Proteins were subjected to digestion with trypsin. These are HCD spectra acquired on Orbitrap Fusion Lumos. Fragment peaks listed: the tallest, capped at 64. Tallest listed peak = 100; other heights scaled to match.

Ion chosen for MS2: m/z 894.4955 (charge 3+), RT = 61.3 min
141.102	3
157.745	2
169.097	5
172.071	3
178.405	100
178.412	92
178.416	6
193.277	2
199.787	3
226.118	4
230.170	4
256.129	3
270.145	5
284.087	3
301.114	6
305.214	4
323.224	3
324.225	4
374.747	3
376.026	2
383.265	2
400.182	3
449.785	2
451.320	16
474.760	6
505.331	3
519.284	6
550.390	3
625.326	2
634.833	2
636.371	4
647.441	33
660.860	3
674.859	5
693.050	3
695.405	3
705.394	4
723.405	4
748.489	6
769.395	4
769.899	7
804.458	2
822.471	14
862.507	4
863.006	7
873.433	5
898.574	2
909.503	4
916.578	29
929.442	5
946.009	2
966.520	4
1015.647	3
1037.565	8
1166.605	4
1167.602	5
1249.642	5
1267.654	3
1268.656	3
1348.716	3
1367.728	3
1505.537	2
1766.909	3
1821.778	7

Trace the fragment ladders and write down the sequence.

Precursor: m/z 894.4955; charge: 3+; neutral mass: 2680.465 Da.

Stepping through the y ions from the C-terminus, beginning from water plus a proton (19.018):
y1 451.320: +432.302 = K(+304.21)
y2 550.390: +99.070 = V
y3 647.441: +97.051 = P
y4 748.489: +101.048 = T
y6 916.578: +168.089 = a gap that fits A + P (order open)
y7 1015.647: +99.069 = V
Intact peptide (MH+) less the final y ion: 1665.82 = an unread stretch

Start at 1.007 (a proton) and follow the b series from the N-terminus:
b2 505.331: +504.324 = a gap that fits L/I + S, or T + V, after taking off the terminal +304.21 (order open)
b3 636.371: +131.040 = M
b4 723.405: +87.034 = S
b5 822.471: +99.066 = V
b6 909.503: +87.032 = S
b7 966.520: +57.017 = G
b8 1037.565: +71.045 = A
b9 1166.605: +129.040 = E
b10 1267.654: +101.049 = T

Given the precursor mass, the b ion at 1267.654 and the y ion at 1015.647 break bonds that are 399.18 apart: an unread stretch

Partial sequence: <504.324>MSVSGAET<399.18>V<168.089>TPVK(tmtpro).

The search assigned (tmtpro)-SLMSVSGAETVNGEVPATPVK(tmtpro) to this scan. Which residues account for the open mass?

504.324: (tmtpro)-SL, 504.323 by calculation
399.18: VNGE, 399.175 by calculation
168.089: PA, 168.090 by calculation
Whole peptide: calculated 2680.460 Da, measured 2680.465.

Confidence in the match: 99%
What each peak is:
mz,ion
270.15,int PAT
301.11,int NGE
305.21,whole tag
324.23,y3(2+)
374.75,y4(2+)
400.18,int VNGE
449.79,y6-H2O(2+)
451.32,y1
505.33,b2
550.39,y2
636.37,b3
647.44,y3
695.41,a4
705.39,b4-H2O
723.41,b4
748.49,y4
804.46,b5-H2O
822.47,b5
898.57,y6-H2O
909.50,b6
916.58,y6
966.52,b7
1015.65,y7
1037.57,b8
1166.61,b9
1167.60,b9 M+1
1249.64,b10-H2O
1267.65,b10
1268.66,b10 M+1
1348.72,b11-H2O